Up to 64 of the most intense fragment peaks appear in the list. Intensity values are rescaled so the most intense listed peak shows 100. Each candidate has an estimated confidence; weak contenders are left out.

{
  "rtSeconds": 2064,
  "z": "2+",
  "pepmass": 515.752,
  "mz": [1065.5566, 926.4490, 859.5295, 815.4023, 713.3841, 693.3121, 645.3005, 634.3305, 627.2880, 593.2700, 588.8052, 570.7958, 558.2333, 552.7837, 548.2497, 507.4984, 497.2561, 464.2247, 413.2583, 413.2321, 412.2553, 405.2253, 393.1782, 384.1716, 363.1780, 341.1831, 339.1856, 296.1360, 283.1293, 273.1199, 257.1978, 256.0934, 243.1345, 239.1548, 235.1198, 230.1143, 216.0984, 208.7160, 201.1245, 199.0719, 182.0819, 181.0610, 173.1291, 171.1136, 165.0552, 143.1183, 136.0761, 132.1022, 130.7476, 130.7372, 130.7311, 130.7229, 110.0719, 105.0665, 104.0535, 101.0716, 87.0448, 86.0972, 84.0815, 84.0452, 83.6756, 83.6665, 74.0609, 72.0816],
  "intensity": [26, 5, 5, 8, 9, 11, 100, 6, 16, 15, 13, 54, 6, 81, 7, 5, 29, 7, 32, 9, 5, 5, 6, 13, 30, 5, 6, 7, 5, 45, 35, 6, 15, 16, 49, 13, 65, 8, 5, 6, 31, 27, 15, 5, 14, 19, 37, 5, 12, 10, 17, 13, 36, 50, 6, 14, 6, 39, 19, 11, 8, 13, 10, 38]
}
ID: SQGIPHQTY
Match probability: 99%
Also possible: none close
PTMs: none
Molecular formula: C45H67N13O15
Calculated mass: 1029.4880 Da
Bonds covered: 6 of 8
Protein match: R3H domain-containing protein 1 (R3HDM1, Q15032)
Organism: Homo sapiens
Measured neutral mass: 1029.489 Da
Residues whose order the peaks leave open: S1-Q2, H6-Q7
Peak labels:
182.0819 → y1
283.1293 → y2
548.2497 → y4
645.3005 → y5
815.4023 → y7
216.0984 → b2
273.1199 → b3
393.1782 → y3-H2O
627.2880 → y5-H2O
199.0719 → b2-NH3
256.0934 → b3-NH3
363.1780 → int(PHQ)
405.2253 → int(GIPH)
464.2247 → int(PHQT)
74.0609 → T immonium
84.0452 → Q-NH3 immonium
86.0972 → L/I immonium
101.0716 → Q immonium
110.0719 → H immonium
136.0761 → Y immonium

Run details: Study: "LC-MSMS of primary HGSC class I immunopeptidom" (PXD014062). The sample is from Homo sapiens. Recorded for this sample: material: ovarian tumor tissue; clinical group: high-grade serous ovarian carcinoma; extract: MHC class I immunoprecipitated peptides (W6/32). Sample preparation did not include digestion with a protease. Acquisition instrument: Q Exactive HF.